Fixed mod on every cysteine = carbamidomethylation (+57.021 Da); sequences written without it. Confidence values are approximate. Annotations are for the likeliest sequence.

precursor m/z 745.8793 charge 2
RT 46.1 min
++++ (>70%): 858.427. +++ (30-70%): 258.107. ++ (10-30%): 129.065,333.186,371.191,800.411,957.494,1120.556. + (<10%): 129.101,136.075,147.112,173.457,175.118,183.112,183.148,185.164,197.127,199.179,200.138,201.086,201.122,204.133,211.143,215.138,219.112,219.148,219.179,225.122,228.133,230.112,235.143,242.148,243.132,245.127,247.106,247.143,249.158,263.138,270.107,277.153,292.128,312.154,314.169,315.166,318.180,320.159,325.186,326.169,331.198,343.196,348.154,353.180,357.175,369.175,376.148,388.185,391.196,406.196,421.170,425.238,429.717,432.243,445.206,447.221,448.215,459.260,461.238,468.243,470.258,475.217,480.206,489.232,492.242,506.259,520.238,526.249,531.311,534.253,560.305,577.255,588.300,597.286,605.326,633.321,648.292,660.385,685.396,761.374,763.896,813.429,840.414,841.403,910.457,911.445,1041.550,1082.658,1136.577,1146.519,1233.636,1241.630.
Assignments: 129.065 = b2, 136.075 = imm. Y, 175.118 = y1, 183.148 = internal-PL-28, 197.127 = internal-VP, 201.086 = internal-AE, 211.143 = internal-PL, 215.138 = internal-EI-28, 225.122 = internal-EI-18, 230.112 = a3, 235.143 = internal-YV-28, 243.132 = internal-EI, 249.158 = internal-IY-28, 258.107 = b3, 263.138 = internal-YV, 277.153 = internal-IY, 314.169 = internal-AEI, 333.186 = y3, 343.196 = a4, 353.180 = b4-18, 371.191 = b4, 388.185 = internal-EIY-18, 406.196 = internal-EIY, 429.717 = y8^2, 448.215 = y4, 506.259 = a5, 526.249 = internal-PLAED, 534.253 = b5, 577.255 = y5, 605.326 = a6, 633.321 = b6, 648.292 = y6, 761.374 = y7, 840.414 = y8-18, 841.403 = y8-17, 858.427 = y8, 957.494 = y9, 1120.556 = y10, 1233.636 = y11
Proposed peptide: GAEIYVPLAEDSAR
Conf.: confident
Molecular formula: C65H103N17O23
Calculated mass: 1489.7413 Da
Share of listed intensity explained: 63%
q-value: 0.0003
Measured neutral mass: 1489.744 Da
Residues the ladder does not order: G1-A2, S12-A13
Probably mixed in: VFAELQPGDVVEGK, charge 2, m/z 744.39; its peaks: 147.112 = y1, 204.133 = y2, 247.143 = b2, 318.180 = b3, 432.243 = y4, 447.221 = b4, 531.311 = y5, 560.305 = b5, 800.411 = y8, 1041.550 = y10, 1241.630 = y12

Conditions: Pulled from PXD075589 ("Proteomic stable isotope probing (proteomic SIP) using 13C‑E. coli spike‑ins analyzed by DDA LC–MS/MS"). Recorded for this sample: organism: mouse gut microbiome with Escherichia coli spike-in; material: feces peptides spiked with E. coli peptides; treatment: 13C-labeled E. coli peptide spike-in; dose: 50 atom% 13C. Digestion: trypsin. Instrument used: Orbitrap Fusion. Fragmentation used: HCD.